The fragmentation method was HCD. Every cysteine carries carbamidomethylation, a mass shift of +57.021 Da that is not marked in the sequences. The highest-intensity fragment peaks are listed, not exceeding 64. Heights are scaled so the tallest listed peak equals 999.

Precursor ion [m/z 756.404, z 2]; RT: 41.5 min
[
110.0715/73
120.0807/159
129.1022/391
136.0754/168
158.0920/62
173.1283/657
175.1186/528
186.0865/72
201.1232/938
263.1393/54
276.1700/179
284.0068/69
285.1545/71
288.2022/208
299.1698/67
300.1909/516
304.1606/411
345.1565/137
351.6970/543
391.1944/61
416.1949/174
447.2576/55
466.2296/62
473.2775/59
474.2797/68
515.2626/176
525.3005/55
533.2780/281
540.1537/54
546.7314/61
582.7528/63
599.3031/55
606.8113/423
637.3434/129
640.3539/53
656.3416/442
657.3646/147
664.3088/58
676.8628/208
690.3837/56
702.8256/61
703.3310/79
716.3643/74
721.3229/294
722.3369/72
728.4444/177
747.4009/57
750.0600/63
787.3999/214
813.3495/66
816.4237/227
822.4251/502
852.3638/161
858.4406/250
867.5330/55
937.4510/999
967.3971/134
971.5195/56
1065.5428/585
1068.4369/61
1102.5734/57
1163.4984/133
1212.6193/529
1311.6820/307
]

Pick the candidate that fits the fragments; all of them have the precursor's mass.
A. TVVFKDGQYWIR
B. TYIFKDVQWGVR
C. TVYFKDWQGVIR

A (TVVFKDGQYWIR).

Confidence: very strong
Annotation:
- 120.0807: imm(F)
- 136.0754: imm(Y)
- 158.0920: y1-NH3
- 173.1283: a2
- 175.1186: y1
- 186.0865: int. GQ
- 201.1232: b2
- 276.1700: int. FK
- 288.2022: y2
- 300.1909: b3
- 391.1944: int. FKD
- 447.2576: b4
- 474.2797: y3
- 533.2780: y8²⁺
- 606.8113: y9²⁺
- 637.3434: y4
- 656.3416: y10²⁺
- 690.3837: b6
- 747.4009: b7
- 822.4251: y6
- 858.4406: b8-NH3
- 937.4510: y7
- 1065.5428: y8
- 1212.6193: y9
- 1311.6820: y10